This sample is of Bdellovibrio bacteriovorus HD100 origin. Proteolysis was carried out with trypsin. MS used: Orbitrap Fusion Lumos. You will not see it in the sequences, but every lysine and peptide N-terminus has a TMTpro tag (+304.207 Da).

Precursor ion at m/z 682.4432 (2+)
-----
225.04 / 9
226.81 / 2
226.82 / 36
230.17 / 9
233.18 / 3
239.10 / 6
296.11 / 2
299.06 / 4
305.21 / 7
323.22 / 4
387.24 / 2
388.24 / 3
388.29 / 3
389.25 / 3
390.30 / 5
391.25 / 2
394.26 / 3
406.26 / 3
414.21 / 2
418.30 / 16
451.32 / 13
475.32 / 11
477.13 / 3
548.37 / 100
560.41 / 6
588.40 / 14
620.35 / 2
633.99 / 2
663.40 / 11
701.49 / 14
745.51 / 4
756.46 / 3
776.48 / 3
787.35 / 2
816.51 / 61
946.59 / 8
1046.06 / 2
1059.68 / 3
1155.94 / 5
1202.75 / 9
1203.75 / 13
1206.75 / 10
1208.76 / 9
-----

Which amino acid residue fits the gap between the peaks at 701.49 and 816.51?
It works out to 115.02, which fits aspartate (D) (residue mass 115.03).

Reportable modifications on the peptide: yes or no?
Nope.

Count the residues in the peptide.
The peptide has 7 residues.

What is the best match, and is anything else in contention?
LGLLDPK (0.99)

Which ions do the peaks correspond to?
451.32,y1+
548.37,y2+
663.40,y3+
776.48,y4+
946.59,y6+
418.30,b1+
475.32,b2+
588.40,b3+
701.49,b4+
816.51,b5+
390.30,a1+
560.41,a3+
305.21,intact tag

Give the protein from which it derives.
Fumarate hydratase class II (fumC, Q6MNE0), residues 65 to 71.

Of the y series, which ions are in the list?
y1, y2, y3, y4 and y6.

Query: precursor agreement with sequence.
Calculated m/z: 682.4439; error: -1.0 ppm.